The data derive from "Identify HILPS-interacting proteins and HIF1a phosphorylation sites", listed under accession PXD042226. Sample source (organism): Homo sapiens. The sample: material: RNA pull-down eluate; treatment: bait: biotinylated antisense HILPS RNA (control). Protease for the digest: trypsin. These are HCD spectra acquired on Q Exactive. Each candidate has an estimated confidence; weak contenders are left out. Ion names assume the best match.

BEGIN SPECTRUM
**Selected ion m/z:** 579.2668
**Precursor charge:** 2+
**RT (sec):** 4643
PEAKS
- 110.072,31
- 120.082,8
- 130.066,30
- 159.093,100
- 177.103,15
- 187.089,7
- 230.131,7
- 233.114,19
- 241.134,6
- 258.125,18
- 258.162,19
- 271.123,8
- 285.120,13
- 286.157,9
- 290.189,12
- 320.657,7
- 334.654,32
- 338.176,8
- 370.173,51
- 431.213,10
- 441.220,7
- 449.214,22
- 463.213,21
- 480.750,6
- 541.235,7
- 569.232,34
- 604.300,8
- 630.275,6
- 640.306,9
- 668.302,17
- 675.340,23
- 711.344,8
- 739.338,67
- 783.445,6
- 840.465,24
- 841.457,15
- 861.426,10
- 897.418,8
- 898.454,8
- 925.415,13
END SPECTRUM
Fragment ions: 110.072 = imm. H | 120.082 = imm. F | 159.093 = imm. W | 230.131 = int AW-CO | 233.114 = y2 | 258.125 = int AW | 258.162 = int WV-CO | 285.120 = b4++ | 286.157 = int WV | 334.654 = b5++ | 370.173 = b6++ | 463.213 = b7++ | 541.235 = a4 | 569.232 = b4 | 604.300 = b5-CH4SO | 640.306 = a5 | 668.302 = b5 | 675.340 = b6-CH4SO | 711.344 = a6 | 739.338 = b6 | 861.426 = b7-CH4SO | 897.418 = a7 | 925.415 = b7
Putative peptide: HM[Oxidation]FHVAWVD (confidence 0.80); alternatively HMFH[Oxidation]VAWVD (confidence 0.10); alternatively H[Oxidation]MFHVAWVD (confidence 0.05)
The peaks do not settle the modification site.
Measured neutral mass: 1156.519 Da